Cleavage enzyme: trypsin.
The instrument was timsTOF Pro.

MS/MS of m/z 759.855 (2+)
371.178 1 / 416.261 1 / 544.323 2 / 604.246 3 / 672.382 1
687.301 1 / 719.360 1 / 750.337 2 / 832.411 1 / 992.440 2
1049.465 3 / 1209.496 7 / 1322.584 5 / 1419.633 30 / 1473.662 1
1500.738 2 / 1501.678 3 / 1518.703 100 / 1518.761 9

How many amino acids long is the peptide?
Residue count: 12.

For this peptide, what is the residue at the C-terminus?
Arginine (R)

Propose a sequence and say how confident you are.
* VPLC[Carbamidomethyl]GC[Carbamidomethyl]C[Carbamidomethyl]QQQIR | 0.99

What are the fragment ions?
1518.703 is precursor+; 1419.633 is y11+; 1209.496 is y9+; 1322.584 is y10+; 1049.465 is y8+; 992.440 is y7+; 544.323 is y4+; 672.382 is y5+; 832.411 is y6+; 371.178 is internal-PLC[Carbamidomethyl]; 687.301 is b6+; 416.261 is y3+